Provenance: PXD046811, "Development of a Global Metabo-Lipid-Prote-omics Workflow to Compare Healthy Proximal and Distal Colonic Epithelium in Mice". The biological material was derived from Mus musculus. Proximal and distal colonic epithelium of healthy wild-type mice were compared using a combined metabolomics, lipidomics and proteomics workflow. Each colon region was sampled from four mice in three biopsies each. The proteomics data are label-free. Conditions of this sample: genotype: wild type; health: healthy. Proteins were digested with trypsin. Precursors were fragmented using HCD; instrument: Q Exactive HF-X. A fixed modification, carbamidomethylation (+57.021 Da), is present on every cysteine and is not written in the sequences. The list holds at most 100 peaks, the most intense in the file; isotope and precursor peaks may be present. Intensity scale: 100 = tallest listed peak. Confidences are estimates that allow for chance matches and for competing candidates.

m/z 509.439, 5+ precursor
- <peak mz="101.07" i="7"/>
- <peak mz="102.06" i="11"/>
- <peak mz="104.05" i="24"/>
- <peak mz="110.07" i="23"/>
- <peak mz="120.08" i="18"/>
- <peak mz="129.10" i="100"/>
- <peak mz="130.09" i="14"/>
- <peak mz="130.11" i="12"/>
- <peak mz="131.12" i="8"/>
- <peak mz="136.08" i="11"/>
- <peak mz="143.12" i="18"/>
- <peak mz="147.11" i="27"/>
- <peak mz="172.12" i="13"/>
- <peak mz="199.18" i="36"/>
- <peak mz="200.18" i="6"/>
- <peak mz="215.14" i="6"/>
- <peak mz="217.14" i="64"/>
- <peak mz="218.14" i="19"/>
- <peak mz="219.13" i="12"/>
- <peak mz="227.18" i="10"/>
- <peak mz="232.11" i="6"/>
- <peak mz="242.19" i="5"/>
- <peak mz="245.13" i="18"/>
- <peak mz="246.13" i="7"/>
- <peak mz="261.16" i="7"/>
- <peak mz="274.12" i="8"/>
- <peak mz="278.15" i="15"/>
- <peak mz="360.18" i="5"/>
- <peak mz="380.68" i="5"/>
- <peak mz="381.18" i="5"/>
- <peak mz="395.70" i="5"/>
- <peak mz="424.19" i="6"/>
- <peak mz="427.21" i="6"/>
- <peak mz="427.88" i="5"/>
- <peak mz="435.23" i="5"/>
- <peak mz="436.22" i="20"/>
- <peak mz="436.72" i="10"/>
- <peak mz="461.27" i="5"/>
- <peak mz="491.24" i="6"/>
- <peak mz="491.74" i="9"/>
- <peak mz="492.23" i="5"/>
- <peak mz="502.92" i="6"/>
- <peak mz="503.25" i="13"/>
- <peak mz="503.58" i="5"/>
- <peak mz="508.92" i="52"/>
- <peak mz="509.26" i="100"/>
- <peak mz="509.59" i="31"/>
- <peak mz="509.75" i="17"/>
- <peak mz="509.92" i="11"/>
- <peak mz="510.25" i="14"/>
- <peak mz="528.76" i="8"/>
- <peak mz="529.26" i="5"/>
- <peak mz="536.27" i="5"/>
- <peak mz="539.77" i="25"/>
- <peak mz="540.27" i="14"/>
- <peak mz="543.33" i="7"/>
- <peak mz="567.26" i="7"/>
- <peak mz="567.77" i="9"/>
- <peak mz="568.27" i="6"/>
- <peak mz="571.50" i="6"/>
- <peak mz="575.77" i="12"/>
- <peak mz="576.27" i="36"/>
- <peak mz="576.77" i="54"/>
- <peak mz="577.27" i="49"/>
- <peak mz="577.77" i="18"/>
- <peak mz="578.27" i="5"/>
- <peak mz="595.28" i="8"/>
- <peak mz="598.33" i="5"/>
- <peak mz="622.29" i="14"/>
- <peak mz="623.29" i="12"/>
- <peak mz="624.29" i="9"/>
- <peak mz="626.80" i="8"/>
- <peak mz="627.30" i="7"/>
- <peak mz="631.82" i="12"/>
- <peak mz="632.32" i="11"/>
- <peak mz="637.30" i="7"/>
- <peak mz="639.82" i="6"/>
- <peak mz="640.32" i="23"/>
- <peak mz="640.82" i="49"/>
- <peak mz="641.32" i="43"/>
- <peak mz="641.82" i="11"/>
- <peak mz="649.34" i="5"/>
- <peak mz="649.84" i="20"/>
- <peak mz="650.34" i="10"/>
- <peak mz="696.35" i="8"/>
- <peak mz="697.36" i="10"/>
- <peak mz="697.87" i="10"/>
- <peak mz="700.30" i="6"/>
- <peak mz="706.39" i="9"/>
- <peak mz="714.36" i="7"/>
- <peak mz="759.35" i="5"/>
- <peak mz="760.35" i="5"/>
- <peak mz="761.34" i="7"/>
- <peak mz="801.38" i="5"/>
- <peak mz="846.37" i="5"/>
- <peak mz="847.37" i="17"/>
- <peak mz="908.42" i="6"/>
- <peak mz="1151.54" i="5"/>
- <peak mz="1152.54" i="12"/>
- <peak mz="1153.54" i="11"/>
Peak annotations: 147.11 = y(1); 261.16 = y(2); 461.27 = y(4); 598.33 = y(5); 436.22 = y(8)++; 528.76 = y(10)++; 227.18 = b(2); 129.10 = y(1)-H2O; 130.09 = y(1)-NH3; 427.21 = y(8)-H2O++; 491.24 = y(9)-H2O++; 491.74 = y(9)-NH3++; 199.18 = a(2); 101.07 = imm Q; 102.06 = imm E; 110.07 = imm H; 120.08 = imm F; 130.11 = y(1)-H2O isotope; 200.18 = a(2) isotope; 436.72 = y(8)++ isotope; 529.26 = y(10)++ isotope
First choice: LIQFHFHW(+31.99)GSSDGQGSEHTVNK (35%)